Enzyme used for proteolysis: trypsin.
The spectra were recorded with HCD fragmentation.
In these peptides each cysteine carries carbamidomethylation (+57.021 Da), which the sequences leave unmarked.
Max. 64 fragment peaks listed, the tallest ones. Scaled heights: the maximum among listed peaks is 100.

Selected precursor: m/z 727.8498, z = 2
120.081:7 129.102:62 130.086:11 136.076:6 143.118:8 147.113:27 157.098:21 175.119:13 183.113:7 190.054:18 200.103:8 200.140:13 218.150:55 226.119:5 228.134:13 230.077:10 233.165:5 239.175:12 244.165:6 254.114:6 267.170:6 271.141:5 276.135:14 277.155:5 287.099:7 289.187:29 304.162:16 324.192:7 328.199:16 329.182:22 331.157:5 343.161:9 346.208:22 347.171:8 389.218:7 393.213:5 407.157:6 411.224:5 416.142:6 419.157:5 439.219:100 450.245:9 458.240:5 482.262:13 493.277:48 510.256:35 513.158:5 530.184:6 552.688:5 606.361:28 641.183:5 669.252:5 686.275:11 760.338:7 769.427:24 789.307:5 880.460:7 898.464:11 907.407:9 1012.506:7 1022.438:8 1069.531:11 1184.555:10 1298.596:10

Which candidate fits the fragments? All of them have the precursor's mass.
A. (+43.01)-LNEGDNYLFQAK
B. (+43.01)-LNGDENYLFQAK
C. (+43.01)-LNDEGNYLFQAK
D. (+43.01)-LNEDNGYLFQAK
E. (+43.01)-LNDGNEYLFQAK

(E)
In terms of matched b and y ions, the counts are 11 for A, 12 for B, 12 for C, 11 for D and 14 for E.

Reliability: high
Assigned peaks:
147.113 y1
218.150 y2
346.208 y3
493.277 y4
606.361 y5
769.427 y6
898.464 y7
1012.506 y8
1069.531 y9
1184.555 y10
1298.596 y11
157.098 b1
271.141 b2
686.275 b6
130.086 y1-NH3
200.140 y2-H2O
328.199 y3-H2O
329.182 y3-NH3
880.460 y7-H2O
254.114 b2-NH3
669.252 b6-NH3
129.102 a1
200.103 internal QA
230.077 internal ND
276.135 internal FQ
277.155 internal YL
287.099 internal NDG
347.171 internal FQA
389.218 internal LFQ
407.157 internal NEY
416.142 internal DGNE
120.081 Imm-F
136.076 Imm-Y